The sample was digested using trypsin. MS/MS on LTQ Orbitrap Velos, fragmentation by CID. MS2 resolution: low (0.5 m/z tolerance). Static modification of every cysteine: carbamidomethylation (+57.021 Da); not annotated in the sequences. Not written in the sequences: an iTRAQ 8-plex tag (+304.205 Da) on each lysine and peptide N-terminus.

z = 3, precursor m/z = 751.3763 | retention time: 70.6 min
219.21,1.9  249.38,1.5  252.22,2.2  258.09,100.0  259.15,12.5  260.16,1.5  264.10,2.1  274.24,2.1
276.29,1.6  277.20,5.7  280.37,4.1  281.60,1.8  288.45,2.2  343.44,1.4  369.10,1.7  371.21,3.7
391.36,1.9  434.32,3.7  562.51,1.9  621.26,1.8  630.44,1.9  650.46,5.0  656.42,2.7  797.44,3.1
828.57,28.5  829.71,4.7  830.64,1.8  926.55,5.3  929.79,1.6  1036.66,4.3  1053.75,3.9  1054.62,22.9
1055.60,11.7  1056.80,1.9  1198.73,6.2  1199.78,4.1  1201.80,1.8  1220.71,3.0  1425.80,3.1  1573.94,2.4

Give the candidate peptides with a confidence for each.
ETDFEQPCLPTDNLLR
Estimated confidence: 99%

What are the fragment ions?
y2 at 288.45, y4²⁺ at 258.09, y5 at 630.44, y7 at 828.57, y10 at 1198.73, b1 at 434.32, b3 at 650.46, b4 at 797.44, b5 at 926.55, b6 at 1054.62, b8²⁺ at 656.42, b6-H2O at 1036.66, y7 13C at 829.71, b6 13C at 1055.60, y10 13C at 1199.78

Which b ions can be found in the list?
b1, b3, b4, b5, b6 and b8.

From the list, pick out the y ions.
y2, y4, y5, y7 and y10.